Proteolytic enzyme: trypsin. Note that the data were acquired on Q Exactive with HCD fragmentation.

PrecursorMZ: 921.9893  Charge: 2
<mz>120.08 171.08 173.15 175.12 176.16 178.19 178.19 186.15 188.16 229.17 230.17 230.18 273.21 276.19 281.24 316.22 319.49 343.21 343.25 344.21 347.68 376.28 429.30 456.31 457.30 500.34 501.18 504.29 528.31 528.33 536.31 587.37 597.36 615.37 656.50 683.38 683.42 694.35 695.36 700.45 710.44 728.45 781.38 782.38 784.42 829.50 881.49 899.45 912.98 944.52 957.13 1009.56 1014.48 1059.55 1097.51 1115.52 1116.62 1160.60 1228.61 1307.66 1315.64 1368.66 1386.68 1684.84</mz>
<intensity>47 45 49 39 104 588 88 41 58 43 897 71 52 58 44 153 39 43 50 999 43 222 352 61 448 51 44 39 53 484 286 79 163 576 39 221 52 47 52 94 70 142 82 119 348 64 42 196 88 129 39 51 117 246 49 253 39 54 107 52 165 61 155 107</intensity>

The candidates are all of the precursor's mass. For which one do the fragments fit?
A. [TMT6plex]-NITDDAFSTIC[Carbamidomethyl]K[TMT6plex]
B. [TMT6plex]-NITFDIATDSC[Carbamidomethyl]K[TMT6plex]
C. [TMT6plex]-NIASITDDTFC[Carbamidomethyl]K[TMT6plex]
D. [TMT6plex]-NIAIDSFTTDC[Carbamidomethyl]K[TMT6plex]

C - [TMT6plex]-NIASITDDTFC[Carbamidomethyl]K[TMT6plex]. b and y ions matched to peaks: 6 for A, 6 for B, 20 for C and 8 for D.

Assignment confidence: 0.99
Fragment matches:
ion	m/z
imm F	120.08
intact tag	230.17
a1	316.22
b1	344.21
y1	376.28
a2	429.30
b2	457.30
a3	500.34
b3	528.33
y2	536.31
a4	587.37
b4-18	597.36
b4	615.37
y3	683.38
a5	700.45
b5-18	710.44
b5	728.45
y4	784.42
b6	829.50
y5	899.45
precursor-18^2+	912.98
b7	944.52
y6	1014.48
b8	1059.55
y7-18	1097.51
y7	1115.52
b9	1160.60
y8	1228.61
b10	1307.66
y9	1315.64
y10-18	1368.66
y10	1386.68